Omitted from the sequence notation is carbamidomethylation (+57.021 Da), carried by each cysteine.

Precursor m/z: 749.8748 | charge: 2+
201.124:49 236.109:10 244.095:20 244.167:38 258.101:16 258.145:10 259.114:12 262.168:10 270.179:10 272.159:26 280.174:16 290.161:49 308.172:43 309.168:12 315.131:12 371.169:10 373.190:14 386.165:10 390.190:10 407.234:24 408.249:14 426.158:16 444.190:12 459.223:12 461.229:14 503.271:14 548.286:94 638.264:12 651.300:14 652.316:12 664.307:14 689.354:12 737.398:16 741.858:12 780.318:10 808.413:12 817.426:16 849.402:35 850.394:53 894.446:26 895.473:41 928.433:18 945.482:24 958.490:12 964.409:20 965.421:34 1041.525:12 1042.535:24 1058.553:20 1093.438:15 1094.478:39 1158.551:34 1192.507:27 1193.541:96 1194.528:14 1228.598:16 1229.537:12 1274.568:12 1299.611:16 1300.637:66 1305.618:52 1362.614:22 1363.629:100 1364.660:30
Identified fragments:
y2 +PK: 244.167
y3 +Y: 407.234
y8: 894.446
y9 +F: 1041.525
b2 +SI: 201.124
b3 +A: 272.159
Match: SIAADFSATDIYPK, probable
Molecular formula: C68H103N15O23 | Calculated mass: 1497.7351 Da | Matched intensity: 11% | Cleavages seen: 6 of 13 | Residues the ladder does not order: S1-I2, A4-D5, S7-I11, P13-K14

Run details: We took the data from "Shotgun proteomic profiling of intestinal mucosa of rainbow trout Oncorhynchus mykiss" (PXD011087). Species sampled: Oncorhynchus mykiss. Experimental condition: material: posterior intestinal mucosa; treatment: Yersinia ruckeri biotype 2 (A7959-11) bath exposure; time: 3 days post exposure; extract: FASP tryptic digest. Proteins were cut into peptides with trypsin. Tandem mass spectra were obtained on TripleTOF 5600.